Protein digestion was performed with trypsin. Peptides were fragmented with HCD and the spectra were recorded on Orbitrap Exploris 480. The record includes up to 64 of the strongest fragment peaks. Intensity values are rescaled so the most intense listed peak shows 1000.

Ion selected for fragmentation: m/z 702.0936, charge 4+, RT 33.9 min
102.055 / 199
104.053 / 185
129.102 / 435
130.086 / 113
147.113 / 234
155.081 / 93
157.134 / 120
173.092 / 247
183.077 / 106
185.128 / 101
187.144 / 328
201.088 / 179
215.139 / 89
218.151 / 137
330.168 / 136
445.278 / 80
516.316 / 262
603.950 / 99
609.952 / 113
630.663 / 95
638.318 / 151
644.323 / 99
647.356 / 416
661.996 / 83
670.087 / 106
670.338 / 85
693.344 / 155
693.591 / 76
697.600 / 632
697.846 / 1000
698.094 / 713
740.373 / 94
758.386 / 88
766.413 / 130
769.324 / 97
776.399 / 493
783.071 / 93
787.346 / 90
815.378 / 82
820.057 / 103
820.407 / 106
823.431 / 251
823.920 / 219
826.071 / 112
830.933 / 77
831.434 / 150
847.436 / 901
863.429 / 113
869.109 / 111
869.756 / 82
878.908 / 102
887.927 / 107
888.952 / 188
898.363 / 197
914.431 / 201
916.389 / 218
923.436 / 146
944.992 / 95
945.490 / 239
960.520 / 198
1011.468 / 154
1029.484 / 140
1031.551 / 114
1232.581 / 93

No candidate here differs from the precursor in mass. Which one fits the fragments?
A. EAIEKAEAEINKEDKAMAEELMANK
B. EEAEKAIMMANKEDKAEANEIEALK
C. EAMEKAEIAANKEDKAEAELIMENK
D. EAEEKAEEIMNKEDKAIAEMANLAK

Candidate D: EAEEKAEEIMNKEDKAIAEMANLAK.

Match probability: 90%
Ion assignments: p-17^4 = 697.846, y8 = 847.436, p-17^4 iso1 = 698.094, p-18^4 = 697.600, y7 = 776.399, y1-18 = 129.102, y6 = 647.356, y5 = 516.316, y15^2 = 823.431, a2 = 173.092, y17^2 = 945.490, y1 = 147.113, b8 = 916.389, b16-18^2 = 914.431, a1 = 102.055, y9 = 960.520, y16^2 = 888.952, imm(M) = 104.053, b2 = 201.088, b9-18 = 1011.468, b16^2 = 923.436, b9 = 1029.484, y2 = 218.151, y14^2 = 766.413, AI-28 internal = 157.134, y10 = 1031.551, y1-17 = 130.086, b23^3 = 863.429, y23^3 = 869.109, b15^2 = 887.927, b2-18 = 183.077, b15-18^2 = 878.908, AI internal = 185.128, b7-18 = 769.324, y17^3 = 630.663, y20^3 = 740.373, y21^3 = 783.071, b7 = 787.346, y7-18 = 758.386, y4 = 445.278